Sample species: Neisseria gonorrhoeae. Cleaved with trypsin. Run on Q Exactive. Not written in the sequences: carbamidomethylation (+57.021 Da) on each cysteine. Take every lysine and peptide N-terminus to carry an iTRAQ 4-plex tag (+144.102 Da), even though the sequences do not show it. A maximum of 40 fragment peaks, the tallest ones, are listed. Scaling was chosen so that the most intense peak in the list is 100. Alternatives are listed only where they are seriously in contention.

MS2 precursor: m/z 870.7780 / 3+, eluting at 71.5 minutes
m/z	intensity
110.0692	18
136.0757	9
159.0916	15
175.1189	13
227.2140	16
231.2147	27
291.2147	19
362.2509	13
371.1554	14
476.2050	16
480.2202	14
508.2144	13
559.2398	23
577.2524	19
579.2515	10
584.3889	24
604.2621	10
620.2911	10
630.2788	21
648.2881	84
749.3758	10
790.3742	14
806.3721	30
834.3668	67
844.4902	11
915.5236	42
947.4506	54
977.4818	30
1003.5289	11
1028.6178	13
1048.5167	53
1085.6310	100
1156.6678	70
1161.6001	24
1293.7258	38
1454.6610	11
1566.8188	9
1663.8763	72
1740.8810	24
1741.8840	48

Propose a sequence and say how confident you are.
1. GCNTAWIPGTDHAGIATQIVVER, 0.99

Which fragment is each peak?
y1 175.1189
y7 844.4902
y8 915.5236
y9 1028.6178
y10 1085.6310
y11 1156.6678
y12 1293.7258
y15 1566.8188
y16 1663.8763
b3 476.2050
b4 577.2524
b5 648.2881
b6 834.3668
b7 947.4506
b12 1454.6610
b4-H2O 559.2398
b5-H2O 630.2788
a5 620.2911
a6 806.3721
int PGTD 371.1554
int PGTDH 508.2144
int PGTDHA 579.2515
imm H 110.0692
imm W 159.0916
Likely co-fragmented peptide: LVGGYDNNALYVSVAAQQQDAK/3 at m/z 871.46, with y1 291.2147, y2 362.2509, b8 977.4818, y8 1003.5289, b9 1048.5167, b10 1161.6001